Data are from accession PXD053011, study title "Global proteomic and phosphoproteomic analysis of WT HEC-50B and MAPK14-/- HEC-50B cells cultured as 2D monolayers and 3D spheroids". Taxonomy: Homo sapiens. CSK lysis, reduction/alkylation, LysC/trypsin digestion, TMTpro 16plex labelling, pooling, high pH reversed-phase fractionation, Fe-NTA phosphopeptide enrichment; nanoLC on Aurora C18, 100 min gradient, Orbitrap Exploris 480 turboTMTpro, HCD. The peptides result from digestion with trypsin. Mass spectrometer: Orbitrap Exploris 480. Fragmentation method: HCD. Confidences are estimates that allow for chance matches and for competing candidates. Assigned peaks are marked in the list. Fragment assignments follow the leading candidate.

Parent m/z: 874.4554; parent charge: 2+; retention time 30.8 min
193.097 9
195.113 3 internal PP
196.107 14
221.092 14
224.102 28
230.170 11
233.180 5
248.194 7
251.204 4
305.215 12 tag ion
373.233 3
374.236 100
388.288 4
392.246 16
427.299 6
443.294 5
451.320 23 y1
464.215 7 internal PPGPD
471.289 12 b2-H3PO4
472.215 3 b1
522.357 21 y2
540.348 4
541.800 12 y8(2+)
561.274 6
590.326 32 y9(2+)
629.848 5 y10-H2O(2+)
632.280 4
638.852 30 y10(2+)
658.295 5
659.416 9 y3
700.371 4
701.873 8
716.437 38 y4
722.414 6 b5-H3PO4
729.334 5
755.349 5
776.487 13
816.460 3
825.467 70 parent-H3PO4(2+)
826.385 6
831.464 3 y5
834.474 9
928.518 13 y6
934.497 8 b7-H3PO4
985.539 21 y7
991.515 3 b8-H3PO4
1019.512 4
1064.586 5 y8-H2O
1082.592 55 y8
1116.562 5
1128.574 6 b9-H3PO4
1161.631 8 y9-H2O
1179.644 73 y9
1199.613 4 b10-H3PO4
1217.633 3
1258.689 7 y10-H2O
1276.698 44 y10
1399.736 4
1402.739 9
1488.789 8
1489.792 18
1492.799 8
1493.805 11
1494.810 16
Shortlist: {"[TMTpro]-S[Phospho]PPPGPDGHAK[TMTpro]": "99%"}
Error: +0.6 ppm
Bonds covered: 10 of 10
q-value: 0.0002
Protein match: tRNA (guanine-N(7)-)-methyltransferase non-catalytic subunit WDR4 (WDR4, P57081)
Residues: 391-401
Taxon: Homo sapiens
Precursor neutral mass: 1746.896 Da